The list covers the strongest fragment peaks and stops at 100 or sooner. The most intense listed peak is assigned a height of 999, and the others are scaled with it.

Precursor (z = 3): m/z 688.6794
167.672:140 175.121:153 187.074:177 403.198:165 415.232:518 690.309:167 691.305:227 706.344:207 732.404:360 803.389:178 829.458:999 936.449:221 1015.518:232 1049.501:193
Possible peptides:
1. KEEYGVTELGEPSNSAVVR (fairly high)
Modifications: none
Monoisotopic mass: 2063.0171 Da
Mass error: -0.4 ppm
Bonds covered: 6 of 18
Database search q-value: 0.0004
Observed mass: 2063.016 Da
Specificity: one end was not made by the enzyme
Residues whose order the peaks leave open: K1-V6, T7-E8, G10-E11, S13-V18
Fragment ions:
ion	m/z
y1	175.121
int. GE	187.074
y8(2+)	415.232
b6	706.344
y7	732.404
y8	829.458
b8	936.449
y10	1015.518

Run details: The sample comes from Mus musculus. Protein digestion was performed with trypsin. MS2 spectra: HCD, acquired on Orbitrap Exploris 480.